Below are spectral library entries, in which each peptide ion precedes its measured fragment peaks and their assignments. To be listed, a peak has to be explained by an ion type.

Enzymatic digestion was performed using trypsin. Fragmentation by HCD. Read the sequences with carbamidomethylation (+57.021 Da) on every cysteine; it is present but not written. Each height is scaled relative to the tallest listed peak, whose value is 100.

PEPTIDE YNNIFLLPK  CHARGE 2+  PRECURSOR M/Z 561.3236
958.569/5 y_8,
941.554/2 y_8-NH3,
844.530/9 y_7,
730.494/5 y_6,
617.404/12 y_5,
488.288/8 int. NIFL,
470.335/5 y_4,
392.156/8 b_3,
375.204/10 int. NIF,
375.132/4 b_3-NH3,
374.243/5 int. IFL,
357.249/13 y_3,
342.178/5 int. NNI,
278.115/17 b_2,
261.161/8 int. IF,
261.088/10 b_2-NH3,
250.119/4 a_2,
244.166/54 y_2,
233.167/3 int. IF-CO,
229.093/4 int. NN,
228.135/6 int. NI,
227.176/4 int. LL,
226.156/8 y_2-H2O,
200.141/5 int. NI-CO,
199.181/6 int. LL-CO,
147.113/14 y_1,
136.076/100 imm Y,
130.086/5 y_1-NH3,
129.102/13 y_1-H2O,
120.081/25 imm F
How sure: 99%

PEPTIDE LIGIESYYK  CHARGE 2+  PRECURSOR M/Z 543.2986
972.509/3 y_8,
859.421/25 y_7,
802.405/2 y_6,
689.315/4 y_5,
560.273/5 y_4,
310.177/5 y_2,
300.157/2 int. GIE,
284.198/2 b_3,
227.176/4 b_2,
199.181/29 a_2,
147.113/10 y_1,
136.076/100 imm Y,
130.086/5 y_1-NH3,
129.102/9 y_1-H2O
How sure: 99%

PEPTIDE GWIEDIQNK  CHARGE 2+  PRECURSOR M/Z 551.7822
859.453/53 y_7,
746.369/48 y_6,
728.362/11 y_6-H2O,
617.325/27 y_5,
502.301/15 y_4,
389.212/9 y_3,
372.187/16 y_3-NH3,
371.205/8 y_3-H2O,
358.161/12 int. IED,
357.178/7 int. DIQ,
300.172/5 int. WI,
272.177/7 int. WI-CO,
261.156/26 y_2,
244.109/100 b_2,
243.136/9 int. IE,
229.120/5 int. DI,
216.114/60 a_2,
215.140/12 int. IE-CO,
201.124/6 int. DI-CO,
159.092/35 imm W,
147.113/27 y_1,
130.087/10 y_1-NH3,
129.102/31 y_1-H2O
How sure: 99%

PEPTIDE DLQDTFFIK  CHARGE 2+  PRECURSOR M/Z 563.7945
898.470/15 y_7,
881.449/12 y_7-NH3,
849.372/9 b_7-H2O,
770.412/17 y_6,
655.382/8 y_5,
511.224/6 int. DTFF,
407.268/10 y_3,
260.198/21 y_2,
229.118/13 b_2,
201.124/90 a_2,
147.113/40 y_1,
130.087/20 y_1-NH3,
129.103/49 y_1-H2O,
120.081/100 imm F
How sure: 99%

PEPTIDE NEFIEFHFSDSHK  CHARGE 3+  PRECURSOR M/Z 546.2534
1133.501/32 y_9,
1004.460/23 y_8,
857.388/48 y_7,
720.334/81 y_6,
697.335/41 y_11^2,
623.797/68 y_10^2,
573.267/54 y_5,
567.254/45 y_9^2,
558.246/39 y_9-H2O^2,
555.257/19 y_5-H2O,
502.736/33 y_8^2,
429.201/48 y_7^2,
391.162/25 b_3,
390.205/24 int. EFI,
371.202/29 y_3,
244.094/71 b_2,
226.083/43 b_2-H2O,
216.098/100 a_2
How sure: 99%

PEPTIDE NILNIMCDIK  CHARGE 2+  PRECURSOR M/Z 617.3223
1006.505/39 y_8,
893.428/23 y_7,
779.386/10 y_6,
666.295/17 y_5,
535.255/15 y_4,
520.193/5 int. IMCD,
407.107/8 int. MCD,
375.223/5 y_3,
341.220/12 b_3,
276.065/3 int. CD,
260.198/8 y_2,
228.134/41 b_2,
200.140/100 a_2,
147.113/8 y_1,
130.086/6 y_1-NH3,
129.103/12 y_1-H2O
How sure: 99%